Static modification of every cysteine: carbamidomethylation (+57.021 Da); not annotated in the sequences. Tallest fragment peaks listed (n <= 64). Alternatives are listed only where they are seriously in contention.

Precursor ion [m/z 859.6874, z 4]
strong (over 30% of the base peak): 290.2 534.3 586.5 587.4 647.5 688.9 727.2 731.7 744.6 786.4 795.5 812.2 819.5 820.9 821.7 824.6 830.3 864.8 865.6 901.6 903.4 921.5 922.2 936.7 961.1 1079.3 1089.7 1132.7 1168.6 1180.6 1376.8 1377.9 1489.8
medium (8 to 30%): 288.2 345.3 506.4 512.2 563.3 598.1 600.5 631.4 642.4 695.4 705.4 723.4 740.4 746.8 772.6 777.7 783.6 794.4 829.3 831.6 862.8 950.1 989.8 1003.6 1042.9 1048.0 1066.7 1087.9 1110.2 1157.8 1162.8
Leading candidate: no reliable match
Measured neutral mass: 3434.720 Da

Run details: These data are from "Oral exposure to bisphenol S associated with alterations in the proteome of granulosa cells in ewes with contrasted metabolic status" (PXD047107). The sample was taken from Ovis aries. Sample conditions: strain: Ile-de-France; material: granulosa cells from preovulatory follicles; fraction: gel band 3. Digested with trypsin. Instrument = LTQ Orbitrap Velos. Fragments were measured at unit resolution, so match them within 0.5 m/z.